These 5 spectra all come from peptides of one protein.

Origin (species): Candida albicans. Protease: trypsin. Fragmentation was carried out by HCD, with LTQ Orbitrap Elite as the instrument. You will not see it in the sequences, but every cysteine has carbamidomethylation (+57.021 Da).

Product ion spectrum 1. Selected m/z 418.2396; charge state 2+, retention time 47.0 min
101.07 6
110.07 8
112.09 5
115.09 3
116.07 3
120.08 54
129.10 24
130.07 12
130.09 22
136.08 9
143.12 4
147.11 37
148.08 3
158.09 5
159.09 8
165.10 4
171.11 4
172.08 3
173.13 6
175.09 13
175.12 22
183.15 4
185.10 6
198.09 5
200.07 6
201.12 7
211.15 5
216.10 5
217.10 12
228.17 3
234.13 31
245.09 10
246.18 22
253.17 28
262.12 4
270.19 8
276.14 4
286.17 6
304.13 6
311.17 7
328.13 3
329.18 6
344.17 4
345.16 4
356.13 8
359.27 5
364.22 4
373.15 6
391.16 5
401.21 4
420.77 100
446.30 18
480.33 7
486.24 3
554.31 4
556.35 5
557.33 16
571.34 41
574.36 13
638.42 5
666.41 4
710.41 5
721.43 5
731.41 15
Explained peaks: y1+ 147.11; y2+ 246.18; y3+ 359.27; y4+ 446.30; y5+ 574.36; y6+ 721.43; b2+ 262.12; y1-H2O+ 129.10; y1-NH3+ 130.09; y2-H2O+ 228.17; y5-H2O+ 556.35; y5-NH3+ 557.33; b2-NH3+ 245.09; b3-NH3+ 373.15; a2+ 234.13; int(QSI-H2O) 311.17; int(QSI) 329.18; Imm-Q 101.07; Imm-F 120.08
Suggested sequence: NFQSIVK
How sure: 0.99
Alternative assignments: none in contention

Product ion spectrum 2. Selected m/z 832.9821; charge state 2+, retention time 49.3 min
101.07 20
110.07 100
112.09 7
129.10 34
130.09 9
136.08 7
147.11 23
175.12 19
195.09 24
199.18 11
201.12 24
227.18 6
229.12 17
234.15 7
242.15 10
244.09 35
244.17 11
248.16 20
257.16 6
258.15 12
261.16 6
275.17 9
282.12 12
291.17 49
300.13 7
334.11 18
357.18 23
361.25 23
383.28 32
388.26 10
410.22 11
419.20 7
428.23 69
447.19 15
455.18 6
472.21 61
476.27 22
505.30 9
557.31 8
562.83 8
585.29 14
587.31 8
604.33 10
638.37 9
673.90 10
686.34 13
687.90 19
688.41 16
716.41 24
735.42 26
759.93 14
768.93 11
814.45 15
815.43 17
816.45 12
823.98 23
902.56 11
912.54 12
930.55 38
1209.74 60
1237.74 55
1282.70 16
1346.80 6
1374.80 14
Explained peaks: y1+ 147.11; y2+ 234.15; y3+ 291.17; y4+ 428.23; y6+ 638.37; y7+ 735.42; y12+ 1282.70; b2+ 227.18; b3+ 383.28; b8+ 930.55; b10++ 562.83; b11+ 1237.74; b12+ 1374.80; b12++ 687.90; b13++ 716.41; b14++ 759.93; y1-H2O+ 129.10; y1-NH3+ 130.09; y4-H2O+ 410.22; b8-H2O+ 912.54; b9-H2O++ 505.30; a2+ 199.18; a8+ 902.56; a11+ 1209.74; a12+ 1346.80; parent-H2O++ 823.98; int(HG) 195.09; int(HGS) 282.12; Imm-H 110.07; Imm-R-NH3 112.09; Imm-Y 136.08
Suggested sequence: LIRPIYSSPPIHGSK
How sure: 0.99
Alternative assignments: none in contention

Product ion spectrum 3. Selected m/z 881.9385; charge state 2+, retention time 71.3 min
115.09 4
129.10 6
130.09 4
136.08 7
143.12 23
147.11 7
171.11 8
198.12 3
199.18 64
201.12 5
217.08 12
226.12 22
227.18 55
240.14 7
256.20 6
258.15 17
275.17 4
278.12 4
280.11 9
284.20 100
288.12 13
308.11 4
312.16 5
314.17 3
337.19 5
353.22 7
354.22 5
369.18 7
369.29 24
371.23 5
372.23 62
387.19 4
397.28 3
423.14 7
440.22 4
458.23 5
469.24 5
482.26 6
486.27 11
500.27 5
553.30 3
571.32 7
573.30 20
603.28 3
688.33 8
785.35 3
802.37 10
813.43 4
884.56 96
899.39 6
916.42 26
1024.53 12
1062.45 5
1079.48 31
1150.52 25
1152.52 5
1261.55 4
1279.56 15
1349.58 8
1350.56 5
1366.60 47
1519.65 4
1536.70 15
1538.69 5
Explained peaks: y1+ 147.11; y2+ 275.17; y3+ 372.23; y4+ 486.27; y5+ 573.30; y6+ 688.33; y7+ 802.37; y8+ 916.42; y9+ 1079.48; y10+ 1150.52; y11+ 1279.56; y12+ 1366.60; y14+ 1536.70; b2+ 227.18; b3+ 284.20; b4+ 397.28; y1-H2O+ 129.10; y1-NH3+ 130.09; y2-NH3+ 258.15; y3-H2O+ 354.22; y4-NH3+ 469.24; y7-NH3+ 785.35; y8-NH3+ 899.39; y9-NH3+ 1062.45; y11-H2O+ 1261.55; y12-NH3+ 1349.58; a2+ 199.18; a3+ 256.20; a4+ 369.29; int(LG-CO) 143.12; int(LG) 171.11; int(PQ-CO) 198.12; int(IS) 201.12; int(SE) 217.08; int(PQ) 226.12; int(YN) 278.12; int(SEA) 288.12; int(LGIS) 371.23; int(GISE) 387.19; Imm-Y 136.08
Suggested sequence: ILGISEAYNNDSNPQK
How sure: 0.99
Alternative assignments: none in contention

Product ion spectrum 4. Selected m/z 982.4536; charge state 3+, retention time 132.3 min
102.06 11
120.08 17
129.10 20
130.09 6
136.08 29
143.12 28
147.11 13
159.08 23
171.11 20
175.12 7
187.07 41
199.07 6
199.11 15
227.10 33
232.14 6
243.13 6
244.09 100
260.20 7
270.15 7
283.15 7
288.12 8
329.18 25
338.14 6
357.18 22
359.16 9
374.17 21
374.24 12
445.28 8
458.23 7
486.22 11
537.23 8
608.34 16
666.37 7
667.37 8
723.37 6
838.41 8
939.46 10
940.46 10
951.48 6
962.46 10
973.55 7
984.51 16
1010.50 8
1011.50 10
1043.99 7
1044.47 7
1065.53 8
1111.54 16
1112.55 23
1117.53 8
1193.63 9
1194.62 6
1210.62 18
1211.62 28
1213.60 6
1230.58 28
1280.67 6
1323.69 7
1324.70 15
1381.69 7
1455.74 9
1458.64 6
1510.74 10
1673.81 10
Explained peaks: y1+ 147.11; y2+ 260.20; y3+ 374.24; y4+ 445.28; y5+ 608.34; y6+ 723.37; y8+ 951.48; y9+ 1065.53; y10+ 1193.63; y13+ 1510.74; y14+ 1673.81; y16++ 962.46; y17++ 1043.99; y18++ 1117.53; y20++ 1230.58; b2+ 187.07; b3+ 244.09; b4+ 357.18; b5+ 486.22; y1-H2O+ 129.10; y1-NH3+ 130.09; a2+ 159.08; a4+ 329.18; int(GL-CO) 143.12; int(GL) 171.11; int(EP-CO) 199.11; int(EP) 227.10; int(LE) 243.13; int(PEF) 374.17; int(PEFY) 537.23; Imm-E 102.06; Imm-F 120.08; Imm-Y 136.08
Suggested sequence: DAGLEPEFYSYYETSKNDLDYANLK
How sure: 0.99
Alternative assignments: none in contention

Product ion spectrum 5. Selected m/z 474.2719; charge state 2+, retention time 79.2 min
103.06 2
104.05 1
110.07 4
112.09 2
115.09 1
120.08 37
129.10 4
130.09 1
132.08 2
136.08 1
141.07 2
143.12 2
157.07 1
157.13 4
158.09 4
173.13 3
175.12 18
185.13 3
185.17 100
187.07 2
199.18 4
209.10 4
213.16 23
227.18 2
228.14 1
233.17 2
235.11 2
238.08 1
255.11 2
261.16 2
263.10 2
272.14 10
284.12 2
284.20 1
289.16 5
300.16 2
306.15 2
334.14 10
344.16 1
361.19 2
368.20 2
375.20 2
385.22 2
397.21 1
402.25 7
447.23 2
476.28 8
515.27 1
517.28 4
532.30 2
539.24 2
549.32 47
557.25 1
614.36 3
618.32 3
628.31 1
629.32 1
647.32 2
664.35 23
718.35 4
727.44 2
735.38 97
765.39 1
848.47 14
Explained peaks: y1+ 175.12; y2+ 289.16; y3+ 402.25; y4+ 549.32; y5+ 664.35; y6+ 735.38; y6++ 368.20; y7+ 848.47; b2+ 213.16; b3+ 284.20; y1-NH3+ 158.09; y2-NH3+ 272.14; y3-NH3+ 385.22; y4-NH3+ 532.30; y5-NH3+ 647.32; y6-NH3+ 718.35; a2+ 185.17; int(AD) 187.07; int(LN) 228.14; int(FL-CO) 233.17; int(DF-CO) 235.11; int(FL) 261.16; int(DF) 263.10; int(IAD) 300.16; int(ADF) 334.14; int(FLN) 375.20; int(IADF) 447.23; Imm-R-NH3 112.09; Imm-F 120.08
Suggested sequence: VIADFLNR
How sure: 0.99
Alternative assignments: none in contention

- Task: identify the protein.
  Aspartate transaminase (AAT1, A0A1D8PHC9).

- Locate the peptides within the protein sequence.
  ILGISEAYNNDSNPQK (41-56), NFQSIVK (101-107), VIADFLNR (143-150), DAGLEPEFYSYYETSKNDLDYANLK (173-197), LIRPIYSSPPIHGSK (318-332).

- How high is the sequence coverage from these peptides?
  16% of the sequence (71 out of 437 residues).